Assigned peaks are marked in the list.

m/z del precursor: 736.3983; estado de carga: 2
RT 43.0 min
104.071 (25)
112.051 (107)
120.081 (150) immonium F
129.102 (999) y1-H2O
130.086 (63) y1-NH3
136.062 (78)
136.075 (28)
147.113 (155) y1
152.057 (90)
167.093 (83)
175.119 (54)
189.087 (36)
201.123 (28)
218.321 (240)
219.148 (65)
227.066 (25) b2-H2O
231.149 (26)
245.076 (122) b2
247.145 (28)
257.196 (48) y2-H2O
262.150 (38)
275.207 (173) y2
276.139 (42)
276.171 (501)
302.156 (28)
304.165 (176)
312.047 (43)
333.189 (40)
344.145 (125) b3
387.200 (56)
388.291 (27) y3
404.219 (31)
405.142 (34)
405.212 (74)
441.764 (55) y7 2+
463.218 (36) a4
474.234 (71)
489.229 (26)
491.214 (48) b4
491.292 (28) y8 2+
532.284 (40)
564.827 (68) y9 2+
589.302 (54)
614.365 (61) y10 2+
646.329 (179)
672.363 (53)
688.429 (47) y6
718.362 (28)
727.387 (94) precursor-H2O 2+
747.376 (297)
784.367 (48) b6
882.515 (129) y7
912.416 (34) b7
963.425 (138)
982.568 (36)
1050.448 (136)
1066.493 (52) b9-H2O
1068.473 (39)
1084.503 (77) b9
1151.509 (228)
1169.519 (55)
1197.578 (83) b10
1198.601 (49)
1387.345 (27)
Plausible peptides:
1) EDVFVH[+57.0215]QTAIKK | 90%
Modified residues: carbamidomethylation on H6; Formula: C66H106N18O20; Monoisotopic mass: 1470.7831 Da; Mass error: -0.7 ppm; Intensity explained: 45%; Backbone bonds with an ion: 9 of 11; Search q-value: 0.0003

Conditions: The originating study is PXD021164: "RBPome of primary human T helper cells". This sample is of Homo sapiens origin. Conditions of this sample: material: CD4+ T helper cells (TH0 culture); treatment: UV crosslinking; extract: oligo-dT RNA interactome capture eluate, RNase treated. The proteins were cleaved with trypsin. MS/MS on Q Exactive HF, fragmentation by HCD.